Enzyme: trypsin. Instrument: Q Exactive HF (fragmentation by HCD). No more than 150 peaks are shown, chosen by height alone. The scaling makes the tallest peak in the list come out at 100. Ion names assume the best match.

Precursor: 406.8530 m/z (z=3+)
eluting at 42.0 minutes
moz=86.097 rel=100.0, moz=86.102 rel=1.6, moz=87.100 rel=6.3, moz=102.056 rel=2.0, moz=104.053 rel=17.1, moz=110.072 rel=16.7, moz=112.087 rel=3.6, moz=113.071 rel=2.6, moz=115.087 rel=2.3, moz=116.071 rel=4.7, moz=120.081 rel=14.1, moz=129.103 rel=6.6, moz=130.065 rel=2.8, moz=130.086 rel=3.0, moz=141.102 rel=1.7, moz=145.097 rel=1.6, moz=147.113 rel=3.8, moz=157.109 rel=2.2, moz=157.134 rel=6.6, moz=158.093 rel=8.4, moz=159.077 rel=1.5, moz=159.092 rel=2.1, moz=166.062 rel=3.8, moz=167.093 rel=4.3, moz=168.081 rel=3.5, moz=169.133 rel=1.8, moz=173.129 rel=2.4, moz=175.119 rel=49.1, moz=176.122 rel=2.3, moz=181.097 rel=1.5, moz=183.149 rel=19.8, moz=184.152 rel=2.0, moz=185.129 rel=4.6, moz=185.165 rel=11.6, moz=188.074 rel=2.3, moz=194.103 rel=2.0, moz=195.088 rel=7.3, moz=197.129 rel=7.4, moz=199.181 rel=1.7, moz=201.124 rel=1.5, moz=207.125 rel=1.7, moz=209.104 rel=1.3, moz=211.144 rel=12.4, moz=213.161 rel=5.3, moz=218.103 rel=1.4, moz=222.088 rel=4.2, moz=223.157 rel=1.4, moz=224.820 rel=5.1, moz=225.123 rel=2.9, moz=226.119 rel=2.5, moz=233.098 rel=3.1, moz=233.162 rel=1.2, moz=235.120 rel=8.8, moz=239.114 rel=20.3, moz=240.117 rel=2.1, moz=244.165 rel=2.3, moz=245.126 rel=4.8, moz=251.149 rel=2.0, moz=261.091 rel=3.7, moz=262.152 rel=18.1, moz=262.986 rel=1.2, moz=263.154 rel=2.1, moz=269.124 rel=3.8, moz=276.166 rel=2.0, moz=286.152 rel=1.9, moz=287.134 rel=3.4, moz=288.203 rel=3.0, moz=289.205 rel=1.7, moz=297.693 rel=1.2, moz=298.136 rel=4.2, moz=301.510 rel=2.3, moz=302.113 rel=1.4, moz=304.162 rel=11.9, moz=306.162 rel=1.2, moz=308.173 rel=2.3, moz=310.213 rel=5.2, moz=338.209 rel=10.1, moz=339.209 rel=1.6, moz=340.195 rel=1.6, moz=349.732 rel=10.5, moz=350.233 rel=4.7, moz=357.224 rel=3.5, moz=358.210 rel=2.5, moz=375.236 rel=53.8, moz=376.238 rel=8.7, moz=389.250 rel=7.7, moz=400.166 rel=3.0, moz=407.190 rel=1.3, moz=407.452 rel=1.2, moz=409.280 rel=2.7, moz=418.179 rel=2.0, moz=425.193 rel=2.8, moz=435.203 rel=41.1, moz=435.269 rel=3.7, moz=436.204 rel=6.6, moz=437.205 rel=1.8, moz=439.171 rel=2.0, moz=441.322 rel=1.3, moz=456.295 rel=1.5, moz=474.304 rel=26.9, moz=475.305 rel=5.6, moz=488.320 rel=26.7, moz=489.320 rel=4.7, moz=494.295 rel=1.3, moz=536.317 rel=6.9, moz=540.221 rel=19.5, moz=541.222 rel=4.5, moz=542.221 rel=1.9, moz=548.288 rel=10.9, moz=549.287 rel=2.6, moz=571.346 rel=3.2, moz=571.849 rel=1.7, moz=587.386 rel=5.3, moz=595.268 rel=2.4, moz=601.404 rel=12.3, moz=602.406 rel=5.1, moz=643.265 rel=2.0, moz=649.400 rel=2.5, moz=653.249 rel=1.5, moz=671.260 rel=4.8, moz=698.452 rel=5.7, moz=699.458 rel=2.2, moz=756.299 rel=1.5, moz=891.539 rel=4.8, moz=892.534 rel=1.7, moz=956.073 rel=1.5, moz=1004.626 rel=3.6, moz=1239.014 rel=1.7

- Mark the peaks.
  * 86.097 = imm L/I
* 175.119 = y1
* 435.203 = y3
* 239.114 = b2
* 540.221 = b4
* 104.053 = imm M
* 110.072 = imm H
* 304.162 = y2
* 548.288 = y4
* 158.093 = y1-17
* 436.204 = y3 isotope
* 87.100 = imm L/I isotope
* 671.260 = b5
* 541.222 = b4 isotope
* 261.091 = internal ME
* 112.087 = imm R-17
* 287.134 = y2-17
* 233.098 = internal ME-28
* 425.193 = b3
* 549.287 = y4 isotope
* 176.122 = y1 isotope
* 157.109 = y1-18
* 240.117 = b2 isotope
* 159.092 = imm W
* 643.265 = a5
* 418.179 = y3-17
* 102.056 = imm E
* 439.171 = internal HWD
* 542.221 = b4 2nd isotope
* 286.152 = y2-18
* 437.205 = y3 2nd isotope
* 653.249 = b5-18
* 302.113 = internal WD
* 218.103 = y3^2

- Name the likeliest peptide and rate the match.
  THWDMLMER (0.99)

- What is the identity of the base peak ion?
  m/z 86.097 corresponds to imm L/I, i.e. the immonium ion of leucine or isoleucine.

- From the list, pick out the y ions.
  y1, y2, y3 and y4.

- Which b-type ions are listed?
  b2, b3, b4 and b5.

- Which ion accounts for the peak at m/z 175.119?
  Assignment for m/z 175.119: y1, i.e. the last residue (R), charge 1+.